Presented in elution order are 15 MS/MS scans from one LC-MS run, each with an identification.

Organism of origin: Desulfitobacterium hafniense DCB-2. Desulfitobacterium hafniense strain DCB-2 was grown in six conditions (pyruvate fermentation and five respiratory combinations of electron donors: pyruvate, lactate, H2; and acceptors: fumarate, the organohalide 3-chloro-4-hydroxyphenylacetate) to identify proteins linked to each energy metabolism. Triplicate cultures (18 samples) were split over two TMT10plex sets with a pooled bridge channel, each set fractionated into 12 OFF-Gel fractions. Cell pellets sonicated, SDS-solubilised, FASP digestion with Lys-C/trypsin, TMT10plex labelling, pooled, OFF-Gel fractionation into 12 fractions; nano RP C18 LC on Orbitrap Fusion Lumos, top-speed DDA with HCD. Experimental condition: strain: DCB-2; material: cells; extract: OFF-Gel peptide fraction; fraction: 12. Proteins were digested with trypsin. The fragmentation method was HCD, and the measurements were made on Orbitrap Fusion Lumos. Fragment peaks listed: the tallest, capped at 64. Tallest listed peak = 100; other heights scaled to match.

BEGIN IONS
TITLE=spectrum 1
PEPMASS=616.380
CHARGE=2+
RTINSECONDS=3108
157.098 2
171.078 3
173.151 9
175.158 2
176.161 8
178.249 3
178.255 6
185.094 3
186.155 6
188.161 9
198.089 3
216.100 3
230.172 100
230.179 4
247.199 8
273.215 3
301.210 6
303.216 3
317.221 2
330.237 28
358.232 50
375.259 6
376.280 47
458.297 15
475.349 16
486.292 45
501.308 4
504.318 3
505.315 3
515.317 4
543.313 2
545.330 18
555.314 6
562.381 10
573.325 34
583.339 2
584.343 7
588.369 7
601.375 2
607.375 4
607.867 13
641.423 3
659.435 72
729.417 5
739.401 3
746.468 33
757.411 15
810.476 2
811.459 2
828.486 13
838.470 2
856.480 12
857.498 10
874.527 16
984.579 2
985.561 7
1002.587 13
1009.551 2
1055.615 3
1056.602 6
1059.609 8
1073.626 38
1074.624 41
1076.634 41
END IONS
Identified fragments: {"376.280": "y1+", "475.349": "y2+", "562.381": "y3+", "659.435": "y4+", "746.468": "y5+", "874.527": "y6+", "358.232": "b1+", "486.292": "b2+", "573.325": "b3+", "757.411": "b5+", "856.480": "b6+", "641.423": "y4-H2O+", "857.498": "y6-NH3+", "555.314": "b3-H2O+", "739.401": "b5-H2O+", "838.470": "b6-H2O+", "330.237": "a1+", "458.297": "a2+", "545.330": "a3+", "729.417": "a5+", "828.486": "a6+", "607.375": "precursor-H2O++", "607.867": "precursor-NH3++", "157.098": "internal SP-CO", "185.094": "internal SP", "198.089": "internal QS-H2O", "216.100": "internal QS", "230.172": "cleaved tag"}
ID: (tmt)-QQSPSVK(tmt)
Match probability: 99%

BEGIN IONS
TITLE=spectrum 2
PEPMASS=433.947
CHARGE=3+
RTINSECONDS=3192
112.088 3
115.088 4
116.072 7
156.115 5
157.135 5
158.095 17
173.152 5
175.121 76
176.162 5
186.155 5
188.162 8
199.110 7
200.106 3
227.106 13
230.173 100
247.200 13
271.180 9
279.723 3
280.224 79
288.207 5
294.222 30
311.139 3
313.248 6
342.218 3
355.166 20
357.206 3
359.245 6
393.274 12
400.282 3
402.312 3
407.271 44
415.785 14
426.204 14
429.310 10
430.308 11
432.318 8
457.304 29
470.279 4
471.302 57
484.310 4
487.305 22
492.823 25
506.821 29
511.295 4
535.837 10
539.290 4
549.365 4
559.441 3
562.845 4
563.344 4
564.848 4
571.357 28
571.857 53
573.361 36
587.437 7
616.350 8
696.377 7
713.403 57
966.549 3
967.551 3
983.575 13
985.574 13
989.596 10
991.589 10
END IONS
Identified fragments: {"175.121": "y1+", "288.207": "y2+", "359.245": "y3+", "487.305": "y4+", "616.350": "y5+", "713.403": "y6+", "357.206": "y6++", "587.437": "b1+", "294.222": "b1++", "407.271": "b3++", "471.302": "b4++", "506.821": "b5++", "158.095": "y1-NH3+", "271.180": "y2-NH3+", "342.218": "y3-NH3+", "470.279": "y4-NH3+", "696.377": "y6-NH3+", "559.441": "a1+", "355.166": "internal PEQ", "426.204": "internal PEQA", "539.290": "internal PEQAL", "112.088": "imm R-NH3", "230.173": "cleaved tag"}
ID: (tmt)-K(tmt)PEQALR
Match probability: 99%

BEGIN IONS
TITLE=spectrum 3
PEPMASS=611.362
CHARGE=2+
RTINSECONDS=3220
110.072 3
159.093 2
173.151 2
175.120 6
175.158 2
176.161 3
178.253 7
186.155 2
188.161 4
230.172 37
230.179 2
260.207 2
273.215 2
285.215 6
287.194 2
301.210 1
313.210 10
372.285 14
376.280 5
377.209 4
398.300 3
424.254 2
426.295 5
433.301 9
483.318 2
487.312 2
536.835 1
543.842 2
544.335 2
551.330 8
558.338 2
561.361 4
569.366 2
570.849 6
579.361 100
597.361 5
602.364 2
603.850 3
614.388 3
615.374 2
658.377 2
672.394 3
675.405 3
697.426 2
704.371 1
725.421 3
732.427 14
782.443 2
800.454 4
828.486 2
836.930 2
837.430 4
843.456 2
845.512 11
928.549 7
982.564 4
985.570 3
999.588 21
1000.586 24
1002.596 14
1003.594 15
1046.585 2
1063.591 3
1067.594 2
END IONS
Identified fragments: {"376.280": "y1+", "433.301": "y2+", "561.361": "y3+", "675.405": "y4+", "732.427": "y5+", "845.512": "y6+", "377.209": "b1+", "544.335": "y3-NH3+", "658.377": "y4-NH3+", "828.486": "y6-NH3+", "426.295": "b2-CH4SO+", "483.318": "b3-CH4SO+", "597.361": "b4-CH4SO+", "725.421": "b5-CH4SO+", "782.443": "b6-CH4SO+", "579.361": "precursor-CH4SO++", "230.172": "cleaved tag"}
ID: (tmt)-M(ox)IGNQGK(tmt)
Match probability: 90%

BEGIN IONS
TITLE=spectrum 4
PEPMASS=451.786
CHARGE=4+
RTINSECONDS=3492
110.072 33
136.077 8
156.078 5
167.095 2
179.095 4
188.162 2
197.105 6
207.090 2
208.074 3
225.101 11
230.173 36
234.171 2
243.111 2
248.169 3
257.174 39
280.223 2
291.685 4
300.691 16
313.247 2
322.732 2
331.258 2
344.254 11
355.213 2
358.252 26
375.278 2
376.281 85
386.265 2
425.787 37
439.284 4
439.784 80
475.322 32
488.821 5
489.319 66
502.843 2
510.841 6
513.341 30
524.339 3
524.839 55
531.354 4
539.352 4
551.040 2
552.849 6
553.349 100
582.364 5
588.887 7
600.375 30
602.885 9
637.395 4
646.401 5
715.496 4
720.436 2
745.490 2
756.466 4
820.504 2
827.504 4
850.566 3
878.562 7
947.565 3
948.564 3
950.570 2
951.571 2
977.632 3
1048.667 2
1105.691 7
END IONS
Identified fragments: {"376.281": "y1+", "513.341": "y2+", "257.174": "y2++", "600.375": "y3+", "300.691": "y3++", "756.466": "y5+", "827.504": "y6+", "322.732": "b2++", "715.496": "b3+", "358.252": "b3++", "878.562": "b4+", "439.784": "b4++", "977.632": "b5+", "489.319": "b5++", "1048.667": "b6+", "524.839": "b6++", "1105.691": "b7+", "553.349": "b7++", "602.885": "b8++", "646.401": "b9++", "582.364": "y3-H2O+", "291.685": "y3-H2O++", "637.395": "b9-H2O++", "850.566": "a4+", "197.105": "internal SH-CO", "207.090": "internal SH-H2O", "225.101": "internal SH", "110.072": "imm H", "136.077": "imm Y", "230.173": "cleaved tag"}
ID: (tmt)-K(tmt)GAYVAGVSHK(tmt)
Match probability: 99%

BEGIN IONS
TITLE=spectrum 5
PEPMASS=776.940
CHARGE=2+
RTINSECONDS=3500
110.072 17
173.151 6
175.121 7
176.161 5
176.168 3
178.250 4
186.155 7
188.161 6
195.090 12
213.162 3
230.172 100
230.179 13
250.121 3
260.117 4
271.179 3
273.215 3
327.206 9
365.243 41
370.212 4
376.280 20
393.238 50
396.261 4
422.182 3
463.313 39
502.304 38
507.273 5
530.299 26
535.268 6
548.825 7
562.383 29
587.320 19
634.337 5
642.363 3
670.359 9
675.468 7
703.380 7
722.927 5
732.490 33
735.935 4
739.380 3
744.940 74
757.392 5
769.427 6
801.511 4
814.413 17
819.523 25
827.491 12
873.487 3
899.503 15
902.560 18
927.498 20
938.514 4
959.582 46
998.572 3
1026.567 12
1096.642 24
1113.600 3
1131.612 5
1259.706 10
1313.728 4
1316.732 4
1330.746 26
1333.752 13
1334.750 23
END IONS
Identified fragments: {"376.280": "y1+", "463.313": "y2+", "562.383": "y3+", "675.468": "y4+", "732.490": "y5+", "819.523": "y6+", "393.238": "b1+", "530.299": "b2+", "587.320": "b3+", "801.511": "y6-H2O+", "902.560": "y7-CH4SO+", "959.582": "y8-CH4SO+", "1096.642": "y9-CH4SO+", "670.359": "b4-CH4SO+", "757.392": "b5-CH4SO+", "814.413": "b6-CH4SO+", "927.498": "b7-CH4SO+", "1026.567": "b8-CH4SO+", "1113.600": "b9-CH4SO+", "365.243": "a1+", "502.304": "a2+", "744.940": "precursor-CH4SO++", "110.072": "imm H", "230.172": "cleaved tag"}
ID: (tmt)-YHGM(ox)SGIVSK(tmt)
Match probability: 99%

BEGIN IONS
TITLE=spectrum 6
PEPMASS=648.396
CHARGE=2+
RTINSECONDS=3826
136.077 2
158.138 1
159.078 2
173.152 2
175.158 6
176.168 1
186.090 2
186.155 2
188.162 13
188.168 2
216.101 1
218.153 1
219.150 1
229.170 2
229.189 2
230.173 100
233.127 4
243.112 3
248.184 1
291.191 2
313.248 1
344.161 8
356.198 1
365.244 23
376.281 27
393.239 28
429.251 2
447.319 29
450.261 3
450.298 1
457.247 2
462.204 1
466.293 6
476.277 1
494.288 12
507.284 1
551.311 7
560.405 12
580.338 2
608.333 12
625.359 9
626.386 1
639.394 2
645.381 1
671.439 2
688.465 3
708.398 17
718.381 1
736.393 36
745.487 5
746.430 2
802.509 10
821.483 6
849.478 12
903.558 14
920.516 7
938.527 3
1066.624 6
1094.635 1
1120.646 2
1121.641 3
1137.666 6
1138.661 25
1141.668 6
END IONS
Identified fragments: {"376.281": "y1+", "447.319": "y2+", "560.405": "y3+", "688.465": "y4+", "745.487": "y5+", "802.509": "y6+", "903.558": "y7+", "393.239": "b1+", "494.288": "b2+", "551.311": "b3+", "608.333": "b4+", "736.393": "b5+", "849.478": "b6+", "920.516": "b7+", "671.439": "y4-NH3+", "476.277": "b2-H2O+", "718.381": "b5-H2O+", "365.244": "a1+", "466.293": "a2+", "580.338": "a4+", "708.398": "a5+", "821.483": "a6+", "639.394": "precursor-H2O++", "159.078": "internal TG", "186.090": "internal GQ", "216.101": "internal TGG", "243.112": "internal GGQ", "344.161": "internal TGGQ", "356.198": "internal GGQI", "136.077": "imm Y", "230.173": "cleaved tag"}
ID: (tmt)-YTGGQIAK(tmt)
Match probability: 99%

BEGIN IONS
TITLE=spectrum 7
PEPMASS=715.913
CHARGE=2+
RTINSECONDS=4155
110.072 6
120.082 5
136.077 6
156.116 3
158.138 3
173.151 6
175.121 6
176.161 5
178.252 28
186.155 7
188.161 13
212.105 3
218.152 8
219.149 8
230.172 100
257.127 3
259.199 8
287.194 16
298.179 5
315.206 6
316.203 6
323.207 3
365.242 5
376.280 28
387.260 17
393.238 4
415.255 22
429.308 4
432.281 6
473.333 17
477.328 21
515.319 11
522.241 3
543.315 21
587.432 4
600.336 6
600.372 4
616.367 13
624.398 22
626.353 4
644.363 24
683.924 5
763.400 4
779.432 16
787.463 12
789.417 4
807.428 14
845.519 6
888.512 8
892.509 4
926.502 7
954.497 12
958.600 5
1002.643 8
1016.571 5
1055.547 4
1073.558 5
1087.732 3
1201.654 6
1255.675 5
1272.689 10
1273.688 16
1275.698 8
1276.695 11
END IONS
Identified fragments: {"376.280": "y1+", "477.328": "y2+", "624.398": "y3+", "787.463": "y4+", "888.512": "y5+", "1016.571": "y6+", "287.194": "b1+", "415.255": "b2+", "543.315": "b3+", "644.363": "b4+", "807.428": "b5+", "954.497": "b6+", "1055.547": "b7+", "626.353": "b4-H2O+", "789.417": "b5-H2O+", "259.199": "a1+", "387.260": "a2+", "515.319": "a3+", "616.367": "a4+", "779.432": "a5+", "926.502": "a6+", "120.082": "imm F", "136.077": "imm Y", "230.172": "cleaved tag"}
ID: (tmt)-GQQTYFTK(tmt)
Match probability: 99%

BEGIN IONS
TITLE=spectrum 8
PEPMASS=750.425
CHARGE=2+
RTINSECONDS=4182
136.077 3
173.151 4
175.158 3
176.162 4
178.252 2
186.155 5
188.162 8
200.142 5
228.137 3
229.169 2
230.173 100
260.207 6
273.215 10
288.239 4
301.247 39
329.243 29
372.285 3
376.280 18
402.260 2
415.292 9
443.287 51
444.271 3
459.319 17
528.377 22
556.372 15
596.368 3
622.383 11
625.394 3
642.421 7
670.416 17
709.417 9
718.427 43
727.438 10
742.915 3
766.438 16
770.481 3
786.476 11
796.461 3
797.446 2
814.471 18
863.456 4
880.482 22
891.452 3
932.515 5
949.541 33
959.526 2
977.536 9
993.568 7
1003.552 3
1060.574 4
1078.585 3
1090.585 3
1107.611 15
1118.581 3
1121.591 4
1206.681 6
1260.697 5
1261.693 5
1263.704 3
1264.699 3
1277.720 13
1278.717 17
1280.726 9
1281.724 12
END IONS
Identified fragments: {"376.280": "y1+", "329.243": "b1+", "443.287": "b2+", "556.372": "b3+", "670.416": "b4+", "727.438": "b5+", "814.471": "b6+", "977.536": "b7+", "459.319": "y2-CH4SO+", "622.383": "y3-CH4SO+", "709.417": "y4-CH4SO+", "766.438": "y5-CH4SO+", "880.482": "y6-CH4SO+", "993.568": "y7-CH4SO+", "1107.611": "y8-CH4SO+", "796.461": "b6-H2O+", "797.446": "b6-NH3+", "959.526": "b7-H2O+", "1060.574": "b8-CH4SO+", "301.247": "a1+", "415.292": "a2+", "528.377": "a3+", "642.421": "a4+", "786.476": "a6+", "949.541": "a7+", "718.427": "precursor-CH4SO++", "136.077": "imm Y", "230.173": "cleaved tag"}
ID: (tmt)-VNINGSYM(ox)K(tmt)
Match probability: 99%

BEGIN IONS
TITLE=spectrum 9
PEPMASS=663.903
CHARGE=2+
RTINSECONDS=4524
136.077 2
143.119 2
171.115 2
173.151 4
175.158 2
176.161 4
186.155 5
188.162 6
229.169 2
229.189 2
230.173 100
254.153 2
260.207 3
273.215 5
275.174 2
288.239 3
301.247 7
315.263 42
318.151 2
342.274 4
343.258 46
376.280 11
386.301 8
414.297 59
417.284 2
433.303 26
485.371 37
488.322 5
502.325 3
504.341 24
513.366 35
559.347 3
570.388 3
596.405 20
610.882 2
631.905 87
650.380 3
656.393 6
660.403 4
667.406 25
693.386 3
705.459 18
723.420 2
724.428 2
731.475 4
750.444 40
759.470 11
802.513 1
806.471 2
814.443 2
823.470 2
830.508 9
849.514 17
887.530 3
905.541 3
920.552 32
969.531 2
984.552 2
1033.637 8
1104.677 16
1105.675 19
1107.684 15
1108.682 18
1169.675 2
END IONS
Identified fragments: {"376.280": "y1+", "433.303": "y2+", "504.341": "y3+", "667.406": "y4+", "814.443": "y5+", "984.552": "y7+", "343.258": "b1+", "414.297": "b2+", "513.366": "b3+", "660.403": "b4+", "823.470": "b5+", "650.380": "y4-NH3+", "750.444": "y5-CH4SO+", "849.514": "y6-CH4SO+", "920.552": "y7-CH4SO+", "596.405": "b4-CH4SO+", "759.470": "b5-CH4SO+", "830.508": "b6-CH4SO+", "887.530": "b7-CH4SO+", "315.263": "a1+", "386.301": "a2+", "485.371": "a3+", "631.905": "precursor-CH4SO++", "318.151": "internal AVM(ox)", "136.077": "imm Y", "230.173": "cleaved tag"}
ID: (tmt)-IAVM(ox)YAGK(tmt)
Match probability: 99%

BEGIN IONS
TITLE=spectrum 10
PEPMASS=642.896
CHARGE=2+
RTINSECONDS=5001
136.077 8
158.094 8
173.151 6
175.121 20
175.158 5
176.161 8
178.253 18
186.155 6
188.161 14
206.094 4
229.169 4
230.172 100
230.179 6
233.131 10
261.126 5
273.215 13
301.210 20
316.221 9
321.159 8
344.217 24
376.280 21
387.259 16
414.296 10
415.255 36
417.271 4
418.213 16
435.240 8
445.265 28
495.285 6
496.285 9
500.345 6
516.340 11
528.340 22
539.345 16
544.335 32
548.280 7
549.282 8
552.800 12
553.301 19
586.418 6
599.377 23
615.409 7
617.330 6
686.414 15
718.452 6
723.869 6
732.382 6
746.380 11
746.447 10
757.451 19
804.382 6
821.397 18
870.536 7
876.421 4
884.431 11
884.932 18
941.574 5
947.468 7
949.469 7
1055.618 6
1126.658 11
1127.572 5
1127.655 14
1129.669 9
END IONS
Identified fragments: {"376.280": "y1+", "539.345": "y2+", "686.414": "y3+", "757.451": "y4+", "870.536": "y5+", "941.574": "y6+", "344.217": "b1+", "415.255": "b2+", "528.340": "b3+", "599.377": "b4+", "746.447": "b5+", "316.221": "a1+", "387.259": "a2+", "500.345": "a3+", "718.452": "a5+", "136.077": "imm Y", "230.172": "cleaved tag"}
ID: (tmt)-NAIAFYK(tmt)
Match probability: 99%

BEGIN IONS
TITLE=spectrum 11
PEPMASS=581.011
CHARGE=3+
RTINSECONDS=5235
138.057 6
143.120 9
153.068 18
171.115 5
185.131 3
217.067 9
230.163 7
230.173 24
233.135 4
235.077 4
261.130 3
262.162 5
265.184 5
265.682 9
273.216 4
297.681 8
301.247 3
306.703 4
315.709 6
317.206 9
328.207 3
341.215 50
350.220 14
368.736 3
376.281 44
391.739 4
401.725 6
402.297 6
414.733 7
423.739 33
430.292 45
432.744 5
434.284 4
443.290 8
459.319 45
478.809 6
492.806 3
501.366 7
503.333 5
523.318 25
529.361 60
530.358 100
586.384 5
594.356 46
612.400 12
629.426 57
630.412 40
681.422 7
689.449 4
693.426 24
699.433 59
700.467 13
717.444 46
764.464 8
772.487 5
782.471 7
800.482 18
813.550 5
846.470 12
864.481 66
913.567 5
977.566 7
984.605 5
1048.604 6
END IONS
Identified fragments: {"376.281": "y1+", "523.318": "y2+", "262.162": "y2++", "594.356": "y3+", "297.681": "y3++", "693.426": "y4+", "764.464": "y5+", "317.206": "b1+", "430.292": "b2+", "529.361": "b3+", "630.412": "b4+", "717.444": "b5+", "864.481": "b6+", "977.566": "b7+", "1048.604": "b8+", "459.319": "y2-CH4SO+", "230.163": "y2-CH4SO++", "530.358": "y3-CH4SO+", "265.682": "y3-CH4SO++", "629.426": "y4-CH4SO+", "700.467": "y5-CH4SO+", "813.550": "y6-CH4SO+", "612.400": "b4-H2O+", "699.433": "b5-H2O+", "800.482": "b6-CH4SO+", "846.470": "b6-H2O+", "913.567": "b7-CH4SO+", "984.605": "b8-CH4SO+", "402.297": "a2+", "501.366": "a3+", "689.449": "a5+", "143.120": "internal AV-CO", "171.115": "internal AV", "185.131": "internal LA", "217.067": "internal SM(ox)-H2O", "233.135": "internal M(ox)L-CO", "235.077": "internal SM(ox)", "261.130": "internal M(ox)L", "230.173": "cleaved tag"}
ID: (tmt)-SLVTSM(ox)LAVAM(ox)K(tmt)
Match probability: 99%

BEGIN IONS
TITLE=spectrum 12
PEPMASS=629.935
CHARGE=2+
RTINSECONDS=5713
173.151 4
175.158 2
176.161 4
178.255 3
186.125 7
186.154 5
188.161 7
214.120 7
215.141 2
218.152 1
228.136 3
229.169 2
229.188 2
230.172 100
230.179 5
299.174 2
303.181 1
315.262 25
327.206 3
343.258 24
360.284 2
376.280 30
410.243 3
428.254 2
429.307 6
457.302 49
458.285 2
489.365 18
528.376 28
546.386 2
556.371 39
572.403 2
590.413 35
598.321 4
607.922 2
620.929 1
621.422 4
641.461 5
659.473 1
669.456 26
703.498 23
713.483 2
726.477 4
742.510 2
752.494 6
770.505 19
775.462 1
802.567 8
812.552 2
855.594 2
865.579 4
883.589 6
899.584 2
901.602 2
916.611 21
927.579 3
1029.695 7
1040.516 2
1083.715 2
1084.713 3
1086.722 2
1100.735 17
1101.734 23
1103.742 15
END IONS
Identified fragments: {"376.280": "y1+", "489.365": "y2+", "590.413": "y3+", "703.498": "y4+", "802.567": "y5+", "916.611": "y6+", "343.258": "b1+", "457.302": "b2+", "556.371": "b3+", "669.456": "b4+", "770.505": "b5+", "883.589": "b6+", "572.403": "y3-H2O+", "899.584": "y6-NH3+", "752.494": "b5-H2O+", "865.579": "b6-H2O+", "315.262": "a1+", "429.307": "a2+", "528.376": "a3+", "641.461": "a4+", "742.510": "a5+", "855.594": "a6+", "620.929": "precursor-H2O++", "621.422": "precursor-NH3++", "186.125": "internal NV-CO", "214.120": "internal NV", "215.141": "internal IT", "327.206": "internal NVI", "428.254": "internal NVIT", "230.172": "cleaved tag"}
ID: (tmt)-INVITLK(tmt)
Match probability: 99%

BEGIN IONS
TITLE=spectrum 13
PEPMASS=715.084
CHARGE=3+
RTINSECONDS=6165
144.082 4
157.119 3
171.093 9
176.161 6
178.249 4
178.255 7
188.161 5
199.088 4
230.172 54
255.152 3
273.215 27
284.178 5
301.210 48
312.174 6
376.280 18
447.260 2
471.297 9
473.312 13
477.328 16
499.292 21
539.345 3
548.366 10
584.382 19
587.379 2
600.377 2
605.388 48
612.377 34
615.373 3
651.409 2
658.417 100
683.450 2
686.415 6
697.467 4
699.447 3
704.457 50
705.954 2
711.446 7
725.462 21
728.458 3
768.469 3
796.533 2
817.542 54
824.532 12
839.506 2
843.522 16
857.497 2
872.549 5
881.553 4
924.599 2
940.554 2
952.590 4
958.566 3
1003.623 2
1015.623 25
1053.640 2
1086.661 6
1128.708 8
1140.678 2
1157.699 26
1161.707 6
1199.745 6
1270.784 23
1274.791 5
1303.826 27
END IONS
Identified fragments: {"376.280": "y1+", "539.345": "y2+", "686.415": "y3+", "615.373": "b5+", "728.458": "b6+", "499.292": "y6-NH3++", "587.379": "a5+", "230.172": "cleaved tag"}
ID: (tmt)-VAGTGISGLGSNTIFYK(tmt)
Match probability: 90%

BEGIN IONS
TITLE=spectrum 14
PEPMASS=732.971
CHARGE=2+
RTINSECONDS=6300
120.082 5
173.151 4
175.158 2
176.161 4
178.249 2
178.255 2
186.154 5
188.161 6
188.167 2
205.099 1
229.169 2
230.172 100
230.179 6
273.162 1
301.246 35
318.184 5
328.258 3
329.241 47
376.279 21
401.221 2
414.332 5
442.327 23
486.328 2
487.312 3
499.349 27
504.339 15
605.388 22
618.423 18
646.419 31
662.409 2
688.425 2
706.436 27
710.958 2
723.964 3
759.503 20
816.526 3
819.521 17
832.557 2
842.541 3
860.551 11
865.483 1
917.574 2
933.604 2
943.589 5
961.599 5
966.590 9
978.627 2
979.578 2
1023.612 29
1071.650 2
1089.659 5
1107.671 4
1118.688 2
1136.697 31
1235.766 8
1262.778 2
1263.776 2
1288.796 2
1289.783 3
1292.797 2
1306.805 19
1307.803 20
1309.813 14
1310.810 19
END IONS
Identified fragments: {"376.279": "y1+", "504.339": "y2+", "605.388": "y3+", "706.436": "y4+", "819.521": "y5+", "966.590": "y6+", "1023.612": "y7+", "1136.697": "y8+", "329.241": "b1+", "442.327": "b2+", "499.349": "b3+", "646.419": "b4+", "759.503": "b5+", "860.551": "b6+", "961.599": "b7+", "1089.659": "b8+", "486.328": "y2-H2O+", "487.312": "y2-NH3+", "688.425": "y4-H2O+", "1118.688": "y8-H2O+", "842.541": "b6-H2O+", "943.589": "b7-H2O+", "1071.650": "b8-H2O+", "301.246": "a1+", "414.332": "a2+", "618.423": "a4+", "832.557": "a6+", "933.604": "a7+", "723.964": "precursor-H2O++", "205.099": "internal GF", "318.184": "internal LGF", "120.082": "imm F", "230.172": "cleaved tag"}
ID: (tmt)-VLGFLTTQK(tmt)
Match probability: 99%

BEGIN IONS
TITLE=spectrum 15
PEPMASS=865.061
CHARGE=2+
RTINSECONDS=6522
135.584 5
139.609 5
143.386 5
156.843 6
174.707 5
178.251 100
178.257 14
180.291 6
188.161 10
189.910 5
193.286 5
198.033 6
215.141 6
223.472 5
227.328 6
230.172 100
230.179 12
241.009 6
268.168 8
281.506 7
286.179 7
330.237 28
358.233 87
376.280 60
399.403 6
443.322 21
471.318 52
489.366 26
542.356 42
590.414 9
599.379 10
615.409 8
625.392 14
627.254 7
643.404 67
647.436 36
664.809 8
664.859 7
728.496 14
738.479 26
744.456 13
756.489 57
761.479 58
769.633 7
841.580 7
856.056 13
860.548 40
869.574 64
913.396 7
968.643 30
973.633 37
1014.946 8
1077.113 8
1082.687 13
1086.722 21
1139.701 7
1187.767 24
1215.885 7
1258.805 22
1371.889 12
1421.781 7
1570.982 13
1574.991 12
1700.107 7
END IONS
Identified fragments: {"376.280": "y1+", "489.366": "y2+", "590.414": "y3+", "647.436": "y4+", "761.479": "y5+", "860.548": "y6+", "973.633": "y7+", "1086.722": "y8+", "1187.767": "y9+", "1258.805": "y10+", "1371.889": "y11+", "358.233": "b1+", "471.318": "b2+", "542.356": "b3+", "643.404": "b4+", "756.489": "b5+", "869.574": "b6+", "968.643": "b7+", "1082.687": "b8+", "1139.701": "b9+", "744.456": "y5-NH3+", "625.392": "b4-H2O+", "738.479": "b5-H2O+", "330.237": "a1+", "443.322": "a2+", "615.409": "a4+", "728.496": "a5+", "841.580": "a6+", "856.056": "precursor-H2O++", "215.141": "internal TL", "268.168": "internal LAT-H2O", "286.179": "internal LAT", "230.172": "cleaved tag"}
ID: (tmt)-QLATLLVNGTLK(tmt)
Match probability: 99%